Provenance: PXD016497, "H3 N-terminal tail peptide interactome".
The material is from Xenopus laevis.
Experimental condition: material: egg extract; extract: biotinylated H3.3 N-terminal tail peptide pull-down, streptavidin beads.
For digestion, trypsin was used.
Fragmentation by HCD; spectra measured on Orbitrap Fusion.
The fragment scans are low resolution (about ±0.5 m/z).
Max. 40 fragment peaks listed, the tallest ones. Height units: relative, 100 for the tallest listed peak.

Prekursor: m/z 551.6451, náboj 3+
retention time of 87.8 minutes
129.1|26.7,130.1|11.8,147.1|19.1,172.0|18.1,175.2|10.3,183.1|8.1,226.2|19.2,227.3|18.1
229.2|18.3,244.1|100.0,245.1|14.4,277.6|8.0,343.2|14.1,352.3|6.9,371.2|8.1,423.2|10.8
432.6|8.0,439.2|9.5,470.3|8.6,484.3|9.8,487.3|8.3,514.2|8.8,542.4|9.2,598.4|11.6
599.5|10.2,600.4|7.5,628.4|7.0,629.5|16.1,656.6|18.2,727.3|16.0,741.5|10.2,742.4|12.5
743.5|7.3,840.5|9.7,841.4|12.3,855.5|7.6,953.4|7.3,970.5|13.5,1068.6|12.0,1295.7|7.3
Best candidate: NGGLDLIEQLIKDPK
Confidence: 0.99
Close rivals: -
Formula: C73H125N19O24 | Theoretical neutral mass: 1651.9145 Da | Error: -0.6 ppm | Share of listed intensity explained: 47% | Cleavages seen: 8 of 14 | Measured neutral mass: 1651.913 Da | Residues whose order the peaks leave open: N1-G2, G3-L4, D5-L6, Q9-I11, K12-D13
Fragment ions: 244.1 -> y2; 129.1 -> y1-H2O; 147.1 -> y1; 229.2 -> b3 or b5²⁺; 656.6 -> y11²⁺; 172.0 -> b2; 970.5 -> y8; 841.4 -> y7; 741.5 -> y13²⁺; 542.4 -> y9²⁺; 487.3 -> y4; 953.4 -> y8-NH3